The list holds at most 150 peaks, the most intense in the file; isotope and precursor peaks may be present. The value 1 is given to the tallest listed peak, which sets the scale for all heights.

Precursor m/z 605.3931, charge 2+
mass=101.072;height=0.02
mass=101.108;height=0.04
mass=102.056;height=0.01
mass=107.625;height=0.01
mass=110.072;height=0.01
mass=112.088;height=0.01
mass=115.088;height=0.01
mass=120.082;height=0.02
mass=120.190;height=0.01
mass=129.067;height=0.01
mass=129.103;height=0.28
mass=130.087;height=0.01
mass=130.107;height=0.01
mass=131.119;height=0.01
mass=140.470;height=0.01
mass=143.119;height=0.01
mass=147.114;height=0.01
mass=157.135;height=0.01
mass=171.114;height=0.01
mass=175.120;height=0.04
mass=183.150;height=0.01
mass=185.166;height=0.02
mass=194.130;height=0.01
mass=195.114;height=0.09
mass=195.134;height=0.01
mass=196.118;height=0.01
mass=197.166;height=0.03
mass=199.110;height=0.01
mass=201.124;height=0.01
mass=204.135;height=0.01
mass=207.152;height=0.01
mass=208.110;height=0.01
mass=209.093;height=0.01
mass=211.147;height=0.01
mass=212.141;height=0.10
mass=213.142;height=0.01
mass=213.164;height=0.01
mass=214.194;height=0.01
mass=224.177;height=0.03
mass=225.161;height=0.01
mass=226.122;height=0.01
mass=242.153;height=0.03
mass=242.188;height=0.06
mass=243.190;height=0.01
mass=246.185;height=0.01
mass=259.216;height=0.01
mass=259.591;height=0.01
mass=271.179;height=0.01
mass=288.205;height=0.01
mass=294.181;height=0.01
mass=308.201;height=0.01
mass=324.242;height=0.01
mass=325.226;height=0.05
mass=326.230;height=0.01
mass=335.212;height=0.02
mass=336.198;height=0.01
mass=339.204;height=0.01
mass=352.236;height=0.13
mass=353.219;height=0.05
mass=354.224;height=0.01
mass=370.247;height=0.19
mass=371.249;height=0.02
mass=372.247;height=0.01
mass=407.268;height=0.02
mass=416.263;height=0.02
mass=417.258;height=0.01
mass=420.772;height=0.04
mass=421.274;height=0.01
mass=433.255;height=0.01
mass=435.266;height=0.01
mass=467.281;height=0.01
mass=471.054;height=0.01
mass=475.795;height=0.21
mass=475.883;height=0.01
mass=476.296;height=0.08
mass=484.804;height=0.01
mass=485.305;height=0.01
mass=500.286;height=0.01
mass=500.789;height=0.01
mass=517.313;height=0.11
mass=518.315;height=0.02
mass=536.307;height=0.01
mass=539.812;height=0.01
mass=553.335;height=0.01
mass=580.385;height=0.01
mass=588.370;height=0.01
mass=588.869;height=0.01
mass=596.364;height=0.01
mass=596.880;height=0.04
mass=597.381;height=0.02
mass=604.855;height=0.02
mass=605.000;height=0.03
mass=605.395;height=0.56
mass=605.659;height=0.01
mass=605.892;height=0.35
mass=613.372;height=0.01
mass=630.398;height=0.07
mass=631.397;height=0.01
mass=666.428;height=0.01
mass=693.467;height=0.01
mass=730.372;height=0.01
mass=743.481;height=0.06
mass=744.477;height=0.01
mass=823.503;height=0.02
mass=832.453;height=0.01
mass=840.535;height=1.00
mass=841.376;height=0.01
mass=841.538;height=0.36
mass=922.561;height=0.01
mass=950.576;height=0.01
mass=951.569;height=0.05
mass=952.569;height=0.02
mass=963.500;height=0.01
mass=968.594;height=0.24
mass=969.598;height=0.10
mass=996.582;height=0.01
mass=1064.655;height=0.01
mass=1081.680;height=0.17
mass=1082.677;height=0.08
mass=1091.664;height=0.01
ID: KLQPLLTQLR (confident, 99%)
Molecular formula: C55H100N16O14
Error: +9.2 ppm
Cleavages seen: 9 of 9
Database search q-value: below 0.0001
Protein: Membrane protein insertase YidC (yidC, A0A4V0YQM7)
Observed mass: 1208.772 Da
Residues the ladder does not order: none
Fragment matches: 175.120 = y1, 288.205 = y2, 416.263 = y3, 517.313 = y4, 630.398 = y5, 743.481 = y6, 372.247 = y6++, 840.535 = y7, 420.772 = y7++, 968.594 = y8, 484.804 = y8++, 1081.680 = y9, 242.188 = b2, 370.247 = b3, 580.385 = b5, 693.467 = b6, 271.179 = y2-NH3, 500.286 = y4-NH3, 613.372 = y5-NH3, 823.503 = y7-NH3, 950.576 = y8-H2O, 951.569 = y8-NH3, 475.795 = y8-H2O++, 1064.655 = y9-NH3, 224.177 = b2-H2O, 225.161 = b2-NH3, 352.236 = b3-H2O, 353.219 = b3-NH3, 101.108 = a1, 214.194 = a2, 596.880 = prec-NH3++, 605.395 = prec++, 183.150 = int PL-CO, 211.147 = int PL, 242.153 = int LQ, 339.204 = int LQP, 553.335 = int PLLTQ, 101.072 = imm. Q, 112.088 = imm. R-NH3, 243.190 = b2 isotope, 354.224 = b3-NH3 isotope, 371.249 = b3 isotope, 421.274 = y7++ isotope, 476.296 = y8-H2O++ isotope, 485.305 = y8++ isotope, 518.315 = y4 isotope, 597.381 = prec-NH3++ isotope, 605.892 = prec++ isotope, 631.397 = y5 isotope, 841.538 = y7 isotope, 952.569 = y8-NH3 isotope, 969.598 = y8 isotope, 1082.677 = y9 isotope

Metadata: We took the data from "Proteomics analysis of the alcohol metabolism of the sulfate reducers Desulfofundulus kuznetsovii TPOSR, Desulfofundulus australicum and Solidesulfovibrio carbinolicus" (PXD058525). Proteins were subjected to digestion with trypsin. Instrument used: Orbitrap Exploris 480. Fragmentation used: HCD.